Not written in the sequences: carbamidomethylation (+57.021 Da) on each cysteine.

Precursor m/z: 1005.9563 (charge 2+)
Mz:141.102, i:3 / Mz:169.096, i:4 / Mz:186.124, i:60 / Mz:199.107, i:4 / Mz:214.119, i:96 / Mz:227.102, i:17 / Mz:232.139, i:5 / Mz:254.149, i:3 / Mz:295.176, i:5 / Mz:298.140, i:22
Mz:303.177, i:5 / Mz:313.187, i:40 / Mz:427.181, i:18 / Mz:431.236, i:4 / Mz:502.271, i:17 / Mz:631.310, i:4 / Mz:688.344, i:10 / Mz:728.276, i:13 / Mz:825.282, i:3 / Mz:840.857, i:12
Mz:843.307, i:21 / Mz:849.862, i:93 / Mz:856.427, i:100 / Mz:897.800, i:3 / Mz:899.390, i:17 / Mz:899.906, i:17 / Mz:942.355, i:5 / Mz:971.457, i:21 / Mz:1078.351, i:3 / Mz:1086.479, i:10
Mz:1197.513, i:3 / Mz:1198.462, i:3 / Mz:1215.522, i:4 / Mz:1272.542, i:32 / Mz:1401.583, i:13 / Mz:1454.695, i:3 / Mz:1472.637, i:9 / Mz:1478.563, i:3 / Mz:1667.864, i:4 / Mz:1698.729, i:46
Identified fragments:
856.427,y9
214.119,b2
849.862,y17++
186.124,a2
1698.729,y17
313.187,b3
1272.542,y13
298.140,internal PEA
971.457,y10
427.181,internal PEAE
502.271,y5
227.102,internal PE
899.390,y18++
1401.583,y14
840.857,y17-H2O++
1086.479,y11
688.344,y7
1472.637,y15
303.177,y3
232.139,y2
295.176,b3-H2O
431.236,y4
631.310,y6
1215.522,y12
199.107,internal PE-CO
169.096,internal PA
1197.513,y12-H2O
141.102,internal PA-CO
Candidate sequences: {"NVVPEAEGEDDPAGEAQAGR": 0.99}
Theoretical neutral mass: 2009.8926 Da | Precursor mass error: +2.7 ppm | Bond coverage: 15 of 19

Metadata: In terms of species, the sample is from Homo sapiens. The spectra were recorded with HCD fragmentation.